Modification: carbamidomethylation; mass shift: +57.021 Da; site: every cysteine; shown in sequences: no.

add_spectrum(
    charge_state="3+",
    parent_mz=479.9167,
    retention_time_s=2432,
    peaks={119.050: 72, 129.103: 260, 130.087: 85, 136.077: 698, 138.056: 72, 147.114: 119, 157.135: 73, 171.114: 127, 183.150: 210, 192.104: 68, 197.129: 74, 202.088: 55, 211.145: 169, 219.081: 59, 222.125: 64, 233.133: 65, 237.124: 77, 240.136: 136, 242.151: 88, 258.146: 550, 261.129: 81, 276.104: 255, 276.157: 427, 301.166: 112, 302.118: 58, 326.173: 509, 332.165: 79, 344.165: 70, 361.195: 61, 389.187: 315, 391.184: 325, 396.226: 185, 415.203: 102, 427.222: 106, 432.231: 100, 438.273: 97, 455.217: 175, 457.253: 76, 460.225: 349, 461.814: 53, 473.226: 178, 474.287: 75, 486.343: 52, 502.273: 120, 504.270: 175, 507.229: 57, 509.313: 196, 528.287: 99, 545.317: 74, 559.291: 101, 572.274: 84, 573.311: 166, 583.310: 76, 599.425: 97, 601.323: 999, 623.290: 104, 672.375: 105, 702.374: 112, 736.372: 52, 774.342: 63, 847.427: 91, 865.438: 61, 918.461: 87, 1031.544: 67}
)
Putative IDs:
1) IGAM(ox)LAYTPLDEK, probability 0.99
Calculated mass: 1436.7221 Da
Precursor error: +4.3 ppm
Matched intensity: 77%
Cleavages seen: 11 of 12
Observed mass: 1436.728 Da
What each peak is:
| m/z | ion |
|---|---|
| 129.103 | y1-H2O |
| 130.087 | y1-NH3 |
| 136.077 | imm(Y) |
| 147.114 | y1 |
| 171.114 | b2 |
| 183.150 | int. PL-CO |
| 211.145 | int. PL |
| 219.081 | int. AM(ox) |
| 233.133 | int. M(ox)L-CO |
| 242.151 | b3 |
| 258.146 | y2-H2O |
| 261.129 | int. M(ox)L |
| 276.104 | int. GAM(ox) |
| 276.157 | y2 |
| 301.166 | y5^2 |
| 326.173 | int. PLD |
| 332.165 | int. AM(ox)L |
| 361.195 | a4 |
| 389.187 | b4 |
| 391.184 | y3 |
| 427.222 | int. TPLD |
| 438.273 | b5-CH4SO |
| 455.217 | int. PLDE |
| 460.225 | y8-NH3^2 |
| 502.273 | b5 |
| 504.270 | y4 |
| 509.313 | b6-CH4SO |
| 545.317 | a6 |
| 573.311 | b6 |
| 583.310 | y5-H2O |
| 601.323 | y5 |
| 672.375 | b7-CH4SO |
| 702.374 | y6 |
| 736.372 | b7 |
| 847.427 | y7-H2O |
| 865.438 | y7 |
| 918.461 | y8-H2O |
| 1031.544 | y9-H2O |

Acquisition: Organism: Homo sapiens. Peptides were generated by digestion with trypsin. Fragmentation | HCD.